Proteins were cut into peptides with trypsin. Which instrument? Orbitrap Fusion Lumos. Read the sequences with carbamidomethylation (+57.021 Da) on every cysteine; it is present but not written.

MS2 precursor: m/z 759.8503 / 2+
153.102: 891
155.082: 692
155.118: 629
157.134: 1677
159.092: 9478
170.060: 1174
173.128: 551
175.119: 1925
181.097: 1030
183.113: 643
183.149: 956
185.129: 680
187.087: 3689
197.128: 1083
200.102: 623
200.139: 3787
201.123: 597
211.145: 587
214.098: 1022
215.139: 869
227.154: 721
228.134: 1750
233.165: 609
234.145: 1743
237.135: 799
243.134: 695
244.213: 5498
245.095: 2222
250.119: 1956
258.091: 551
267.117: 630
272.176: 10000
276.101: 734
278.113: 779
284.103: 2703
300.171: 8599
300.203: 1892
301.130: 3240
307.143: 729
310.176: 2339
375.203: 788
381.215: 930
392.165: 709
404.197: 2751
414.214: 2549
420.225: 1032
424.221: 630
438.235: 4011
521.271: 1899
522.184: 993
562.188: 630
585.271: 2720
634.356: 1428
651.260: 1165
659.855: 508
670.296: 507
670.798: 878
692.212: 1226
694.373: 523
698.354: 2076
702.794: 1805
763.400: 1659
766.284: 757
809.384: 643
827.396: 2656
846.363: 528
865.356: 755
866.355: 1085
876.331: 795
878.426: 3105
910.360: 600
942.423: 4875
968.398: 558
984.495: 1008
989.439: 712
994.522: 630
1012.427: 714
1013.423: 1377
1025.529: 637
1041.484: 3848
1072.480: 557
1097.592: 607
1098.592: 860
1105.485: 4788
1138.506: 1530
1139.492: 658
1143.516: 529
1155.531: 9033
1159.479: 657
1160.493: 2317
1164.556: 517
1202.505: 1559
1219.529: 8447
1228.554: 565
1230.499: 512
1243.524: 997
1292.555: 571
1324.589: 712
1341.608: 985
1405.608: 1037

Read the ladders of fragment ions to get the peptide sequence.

The precursor sits at m/z 759.8503 with charge 2+, so the neutral mass is 1517.686 Da.

y series, reading in from the C-terminus, initial value water plus a proton (19.018):
y2 310.176: +291.158 = a gap that fits K + Y (order open)
y3 381.215: +71.039 = A
y4 438.235: +57.020 = G
y5 585.271: +147.036 = M(+15.99)
y6 698.354: +113.083 = L/I
y7 827.396: +129.042 = E
y8 942.423: +115.027 = D
y9 1105.485: +163.062 = Y
y10 1219.529: +114.044 = N
y11 1405.608: +186.079 = W
Mass difference, last y ion to MH+: 113.09 = L/I

From the N-terminus, the b series, with one proton (1.007) as its origin:
b2 300.171: +299.164 = a gap that fits L/I + W (order open)
b3 414.214: +114.043 = N

So far the sequence reads LWNYDELM[Oxidation]GA<291.158>, with masses in place of the unread parts. Any L could be I.

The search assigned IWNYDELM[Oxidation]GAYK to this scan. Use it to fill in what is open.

- YK: calculated 291.158, observed 291.158
Peptide mass: 1517.686 Da (calculated).

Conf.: 99%
Assigned peaks: y2 = 310.18; y3 = 381.22; y4 = 438.24; y5 = 585.27; y6 = 698.35; y7 = 827.40; y8 = 942.42; y9 = 1105.49; y10 = 1219.53; y11 = 1405.61; b2 = 300.17; b3 = 414.21; y4-18 = 420.23; y5-64 = 521.27; y6-64 = 634.36; y7-64 = 763.40; y7-18 = 809.38; y8-64 = 878.43; y9-64 = 1041.48; y10-64 = 1155.53; y10-17 = 1202.51; y11-64 = 1341.61; a2 = 272.18; int(M[Oxidation]GA) = 276.10; int(NYDE) = 522.18; Imm-W = 159.09